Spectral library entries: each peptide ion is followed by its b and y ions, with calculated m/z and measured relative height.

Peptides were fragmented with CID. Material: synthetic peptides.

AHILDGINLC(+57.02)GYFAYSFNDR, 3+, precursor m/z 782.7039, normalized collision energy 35
275.653 3 b5^2
276.132 5 y4^2
290.146 5 y2
304.164 2 b6^2
322.187 5 b3
401.180 8 y6^2
404.189 13 y3
435.271 6 b4
474.269 12 b9^2
510.233 9 y8^2
550.298 7 b5
551.257 35 y4
554.284 15 b10^2
582.795 8 b11^2
607.320 94 b6
620.275 12 y10^2
638.289 81 y5
664.327 36 b12^2
720.404 38 b7
737.861 67 b13^2
756.832 35 y12^2
773.380 100 b14^2
801.353 70 y6
813.854 14 y13^2
834.447 22 b8
870.396 59 y14^2
872.390 60 y7
898.427 47 b16^2
898.907 47 y15^2
947.531 22 b9
971.961 13 b17^2
1019.458 51 y8
1028.983 16 b18^2
1069.504 10 y18^2
1086.496 29 b19^2
1107.562 6 b10
1138.034 5 y19^2
1164.583 7 b11
1182.521 6 y9
1239.543 10 y10
1327.646 12 b12
1399.574 6 y11
1474.715 1 b13
1545.752 1 b14

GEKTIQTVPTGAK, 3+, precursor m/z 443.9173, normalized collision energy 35
138.089 1 y3^2
147.113 1 y1
187.071 3 b2
218.150 1 y2
237.140 6 y5^2
265.153 1 b5^2
275.171 1 y3
286.674 2 y6^2
315.166 5 b3
329.182 12 b6^2
337.198 1 y7^2
376.219 1 y4
379.706 4 b7^2
401.227 4 y8^2
416.214 8 b4
429.240 51 b8^2
473.272 100 y5
528.290 1 b10^2
529.298 3 b5
572.340 13 y6
657.357 4 b6
673.388 13 y7
758.404 4 b7
801.446 1 y8
857.473 2 b8

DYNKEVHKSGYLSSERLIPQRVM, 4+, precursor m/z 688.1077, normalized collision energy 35
203.118 1 y3^2
249.127 1 y2
261.121 1 b4^2
267.147 1 y4^2
279.098 2 b2
296.140 1 b7^3
315.673 1 y5^2
338.208 1 y8^3
367.849 1 b9^3
372.215 1 y6^2
375.177 1 b6^2
381.222 1 y9^3
386.856 1 b10^3
393.140 2 b3
405.228 1 y3
410.233 1 y10^3
439.243 1 y11^3
443.706 1 b7^2
506.808 4 y8^2
507.754 22 b8^2
507.916 22 b13^3
521.235 4 b4
531.292 1 y13^3
533.286 7 y4
550.299 1 y14^3
551.270 6 b9^2
571.329 2 y9^2
579.310 3 y15^3
579.781 3 b10^2
579.941 2 b15^3
614.845 9 y10^2
622.008 23 y16^3
630.339 14 y5
631.974 7 b16^3
650.278 8 b5
658.361 12 y11^2
661.312 10 b11^2
667.695 17 y17^3
669.669 5 b17^3
700.718 11 y18^3
707.364 4 b18^3
714.903 12 y12^2
717.854 3 b12^2
739.715 1 b19^3
743.732 16 y19^3
749.346 4 b6
761.370 1 b13^2
782.401 1 b20^3
786.430 14 y20^3
796.435 9 y13^2
804.886 1 b14^2
824.946 53 y14^2
834.435 2 b21^3
856.507 2 y7
867.458 1 b22^3
868.462 100 y15^2
869.408 34 b15^2
886.405 12 b7
932.509 23 y16^2
947.458 1 b16^2
1001.039 4 y17^2
1004.000 1 b17^2
1012.608 1 y8
1014.500 1 b8
1050.573 2 y18^2
1060.542 2 b18^2
1101.532 1 b9
1115.094 1 y19^2
1141.651 1 y9
1158.554 1 b10
1228.683 1 y10
1300.683 1 b22^2
1315.715 1 y11
1434.701 1 b12
1648.884 1 y14
1735.916 1 y15

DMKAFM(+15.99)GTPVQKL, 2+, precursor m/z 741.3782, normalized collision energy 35
247.075 1 b2
260.197 10 y2
343.216 3 y6^2
375.170 3 b3
388.255 10 y3
399.170 1 b7^2
445.244 3 y8^2
446.207 11 b4
487.324 3 y4
498.220 2 b9^2
554.297 4 y10^2
584.377 48 y5
593.275 14 b5
618.344 19 y11^2
675.831 21 b12^2
683.865 100 y12^2
685.424 29 y6
742.446 1 y7
797.332 3 b7
889.481 13 y8
898.380 29 b8
995.432 1 b9
1036.550 20 y9
1094.501 19 b10
1107.587 30 y10
1222.559 27 b11
1235.682 2 y11
1350.654 1 b12

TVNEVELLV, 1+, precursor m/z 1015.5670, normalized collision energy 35
315.166 1 b3
344.254 1 y3
444.209 1 b4
473.297 1 y4
543.277 4 b5
572.365 1 y5
672.320 8 b6
701.408 1 y6
785.404 43 b7
815.451 2 y7
898.488 100 b8

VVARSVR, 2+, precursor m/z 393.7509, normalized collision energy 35
175.119 100 y1
199.144 12 b2
257.161 5 b5^2
259.164 3 y4^2
270.181 19 b3
274.187 6 y2
306.695 5 b6^2
344.217 8 y6^2
361.219 20 y3
426.282 3 b4
513.314 8 b5
517.320 34 y4
588.358 2 y5
612.383 94 b6
687.426 1 y6

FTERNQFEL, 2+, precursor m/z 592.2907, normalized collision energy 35
249.123 4 b2
261.145 4 y2
324.659 1 b5^2
378.166 1 b3
388.688 1 b6^2
408.213 5 y3
462.222 7 b7^2
468.233 1 y7^2
518.757 14 y8^2
526.743 100 b8^2
534.267 4 b4
536.271 2 y4
648.310 2 b5
650.314 2 y5
776.369 16 b6
806.416 2 y6
923.437 26 b7
935.458 6 y7
1036.506 1 y8
1052.480 5 b8